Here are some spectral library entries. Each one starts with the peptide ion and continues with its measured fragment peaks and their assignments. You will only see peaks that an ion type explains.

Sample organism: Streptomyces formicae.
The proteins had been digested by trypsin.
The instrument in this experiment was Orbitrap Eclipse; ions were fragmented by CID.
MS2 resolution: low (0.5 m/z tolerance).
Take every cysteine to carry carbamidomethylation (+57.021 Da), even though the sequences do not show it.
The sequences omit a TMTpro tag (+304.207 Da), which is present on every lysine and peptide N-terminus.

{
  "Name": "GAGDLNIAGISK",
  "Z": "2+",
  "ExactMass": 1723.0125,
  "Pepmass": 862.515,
  "m_z": [362.3, 433.3, 451.3, 490.4, 538.3, 605.3, 651.5, 708.5, 709.5, 718.4, 779.6, 780.6, 832.5, 833.4, 853.4, 892.5, 917.5, 945.5, 946.5, 1006.7, 1016.5, 1017.5, 1073.6, 1074.5, 1119.7, 1120.7, 1186.6, 1187.6, 1216.7, 1234.8, 1255.7, 1273.7, 1291.7, 1292.7, 1362.8],
  "RelativeIntensity": [6.63, 9.12, 25.90, 4.71, 85.30, 89.16, 14.81, 66.50, 3.98, 21.70, 83.01, 3.85, 41.36, 7.48, 19.95, 22.11, 5.07, 76.17, 8.23, 26.07, 70.95, 9.18, 29.64, 4.27, 100.00, 12.44, 93.65, 13.00, 4.05, 9.08, 8.54, 34.50, 25.34, 4.38, 13.73],
  "ion": ["b(1)", "b(2)", "y(1)", "b(3)", "y(2)", "b(4)", "y(3)", "y(4)", "y(4)+i", "b(5)", "y(5)", "y(5)+i", "b(6)", "b(6)+i", "p-H2O²⁺", "y(6)", "a(7)", "b(7)", "b(7)+i", "y(7)", "b(8)", "b(8)+i", "b(9)", "b(9)+i", "y(8)", "y(8)+i", "b(10)", "b(10)+i", "y(9)-H2O", "y(9)", "b(11)-H2O", "b(11)", "y(10)", "y(10)+i", "y(11)"]
}
Match confidence: 99%

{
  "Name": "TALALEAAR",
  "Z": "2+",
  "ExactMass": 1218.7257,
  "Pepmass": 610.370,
  "m_z": [175.1, 300.1, 317.2, 406.2, 477.3, 559.3, 590.4, 601.4, 630.4, 661.4, 743.4, 774.5, 814.5, 903.6, 974.5, 1045.6, 1046.6],
  "RelativeIntensity": [7.90, 7.53, 50.16, 21.25, 24.09, 7.67, 23.50, 82.75, 12.36, 48.25, 10.11, 35.98, 33.30, 100.00, 21.53, 29.71, 6.47],
  "ion": ["y(1)", "y(3)-NH3", "y(3)", "b(1)", "b(2)", "y(5)", "b(3)", "p-H2O²⁺", "y(6)", "b(4)", "y(7)", "b(5)", "y(8)", "b(6)", "b(7)", "b(8)", "b(8)+i"]
}
Match confidence: 99%

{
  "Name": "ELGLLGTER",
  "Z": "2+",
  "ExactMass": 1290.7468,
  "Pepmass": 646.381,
  "m_z": [434.2, 445.2, 462.3, 547.3, 558.3, 575.3, 604.4, 637.4, 689.4, 717.4, 745.4, 830.5, 831.5, 858.5, 859.4, 887.6, 988.7, 1117.6, 1118.5],
  "RelativeIntensity": [77.54, 24.51, 17.48, 40.63, 8.10, 17.81, 29.38, 100.00, 7.75, 60.08, 56.83, 84.84, 9.72, 94.63, 5.67, 29.26, 26.93, 89.92, 18.50],
  "ion": ["b(1)", "y(4)-NH3", "y(4)", "b(2)", "y(5)-NH3", "y(5)", "b(3)", "p-H2O²⁺", "a(4)", "b(4)", "y(7)", "b(5)", "b(5)+i", "y(8)", "y(8)+i", "b(6)", "b(7)", "b(8)", "b(8)+i"]
}
Match confidence: 99%

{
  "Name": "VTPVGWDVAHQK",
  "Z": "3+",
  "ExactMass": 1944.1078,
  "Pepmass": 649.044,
  "m_z": [404.4, 451.3, 452.3, 472.7, 501.3, 505.4, 579.5, 580.4, 683.9, 701.5, 716.5, 747.9, 758.5, 771.4, 787.5, 1059.6, 1060.6, 1158.6, 1229.7, 1230.7],
  "RelativeIntensity": [12.21, 80.57, 14.46, 11.66, 50.10, 22.46, 100.00, 14.13, 39.78, 30.97, 51.97, 41.14, 17.91, 21.47, 29.18, 46.51, 13.55, 21.61, 52.48, 22.77],
  "ion": ["b(1)", "y(1)", "y(1)+i", "b(6)²⁺", "y(6)²⁺", "b(2)", "y(2)", "y(2)+i", "b(10)²⁺", "b(4)", "y(3)", "b(11)²⁺", "b(5)", "y(11)²⁺", "y(4)", "b(7)", "b(7)+i", "b(8)", "b(9)", "b(9)+i"]
}
Match confidence: 99%

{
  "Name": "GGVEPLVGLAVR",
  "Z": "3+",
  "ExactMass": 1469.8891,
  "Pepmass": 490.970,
  "m_z": [175.1, 274.2, 307.6, 345.2, 362.2, 412.8, 420.2, 429.3, 458.3, 477.3, 478.8, 507.2, 515.3, 516.3, 518.3, 563.8, 599.4, 614.4, 615.4, 647.4, 649.0, 824.5, 857.5, 858.5],
  "RelativeIntensity": [4.30, 14.62, 5.80, 9.44, 4.75, 64.50, 63.04, 26.44, 9.52, 8.72, 100.00, 13.71, 78.22, 9.85, 8.69, 13.46, 22.69, 19.53, 6.58, 38.62, 10.70, 5.76, 8.80, 3.46],
  "ion": ["y(1)", "y(2)", "y(6)²⁺", "y(3)", "b(1)", "y(8)²⁺", "b(6)-H2O²⁺", "b(6)²⁺", "y(4)", "y(9)²⁺", "b(7)²⁺", "b(8)²⁺", "y(5)", "y(5)+i", "b(3)", "b(9)²⁺", "b(10)²⁺", "y(6)", "y(6)+i", "b(4)", "b(11)²⁺", "y(8)", "b(6)", "b(6)+i"]
}
Match confidence: 99%